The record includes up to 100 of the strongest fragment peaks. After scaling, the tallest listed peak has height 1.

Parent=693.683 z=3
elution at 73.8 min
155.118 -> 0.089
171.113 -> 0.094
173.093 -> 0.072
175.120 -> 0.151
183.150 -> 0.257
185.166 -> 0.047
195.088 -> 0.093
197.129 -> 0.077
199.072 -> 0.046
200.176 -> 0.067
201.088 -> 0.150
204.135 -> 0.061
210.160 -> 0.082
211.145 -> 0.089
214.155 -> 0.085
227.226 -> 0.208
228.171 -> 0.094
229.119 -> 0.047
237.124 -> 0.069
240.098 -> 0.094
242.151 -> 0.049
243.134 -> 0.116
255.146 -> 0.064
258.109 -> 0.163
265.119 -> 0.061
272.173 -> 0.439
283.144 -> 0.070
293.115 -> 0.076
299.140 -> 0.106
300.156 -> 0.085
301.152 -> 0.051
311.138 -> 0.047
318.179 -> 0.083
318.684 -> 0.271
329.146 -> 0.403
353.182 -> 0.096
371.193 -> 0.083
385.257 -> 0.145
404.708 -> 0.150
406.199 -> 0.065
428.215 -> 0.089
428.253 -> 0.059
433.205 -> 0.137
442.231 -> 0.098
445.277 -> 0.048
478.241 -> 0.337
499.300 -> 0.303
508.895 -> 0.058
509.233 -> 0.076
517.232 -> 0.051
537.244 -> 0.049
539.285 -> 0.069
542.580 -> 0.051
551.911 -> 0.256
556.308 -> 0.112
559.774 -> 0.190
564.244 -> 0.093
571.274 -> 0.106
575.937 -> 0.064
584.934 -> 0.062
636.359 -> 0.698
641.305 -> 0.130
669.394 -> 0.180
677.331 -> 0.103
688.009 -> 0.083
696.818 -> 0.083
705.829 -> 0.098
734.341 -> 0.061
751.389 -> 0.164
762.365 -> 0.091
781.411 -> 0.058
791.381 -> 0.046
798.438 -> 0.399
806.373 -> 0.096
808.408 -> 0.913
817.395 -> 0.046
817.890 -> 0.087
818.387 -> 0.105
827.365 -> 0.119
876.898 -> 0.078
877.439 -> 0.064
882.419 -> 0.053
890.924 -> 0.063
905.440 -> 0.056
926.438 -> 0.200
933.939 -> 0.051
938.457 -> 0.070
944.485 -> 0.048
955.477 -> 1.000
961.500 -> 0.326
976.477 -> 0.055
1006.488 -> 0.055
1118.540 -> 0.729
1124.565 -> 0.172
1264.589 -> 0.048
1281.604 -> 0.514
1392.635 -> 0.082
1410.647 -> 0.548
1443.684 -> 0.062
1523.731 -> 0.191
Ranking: {"KVAEQIEYYFGDHNLPR": 0.99}
Elemental formula: C95H139N25O28
Monoisotopic mass: 2078.0221 Da
Intensity explained: 79%
Bond coverage: 15 of 16
Taxon: Danio rerio
Measured neutral mass: 2078.027 Da
Stretches of unproven order: K1-V2
Annotation: y1 175.120 | y2 272.173 | y3 385.257 | y4 499.300 | y5 636.359 | y5^2 318.684 | y6 751.389 | y7 808.408 | y7^2 404.708 | y8 955.477 | y8^2 478.241 | y9 1118.540 | y9^2 559.774 | y10 1281.604 | y10^2 641.305 | y11 1410.647 | y11^2 705.829 | y12 1523.731 | y12^2 762.365 | y14^2 890.924 | y15^2 926.438 | b2 228.171 | b4 428.253 | b5 556.308 | b6 669.394 | b7 798.438 | b8 961.500 | b9 1124.565 | b12 1443.684 | y2-17 255.146 | y7-17 791.381 | y8-17 938.457 | y11-18 1392.635 | y11-18^2 696.818 | y13-18^2 817.395 | y13-17^2 817.890 | b2-18 210.160 | b2-17 211.145 | b5-17 539.285 | b7-17 781.411 | a2 200.176 | precursor-17^3 688.009 | internal VA 171.113 | internal AE-28 173.093 | internal AE 201.088 | internal QI-28 214.155 | internal EQ-18 240.098 | internal QI 242.151 | internal IE 243.134 | internal EQ 258.109 | internal EY-28 265.119 | internal YF-28 283.144 | internal EY 293.115 | internal VAE 300.156 | internal YF 311.138 | internal AEQ 329.146 | internal EQI-18 353.182 | internal EQI 371.193 | internal IEY 406.199 | internal VAEQ 428.215 | internal AEQI 442.231 | y13-17^2 M+1 818.387

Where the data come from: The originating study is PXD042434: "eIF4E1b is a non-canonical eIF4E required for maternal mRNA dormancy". The sample analysed here came from Danio rerio. Proteolysis: trypsin. Fragmentation: HCD.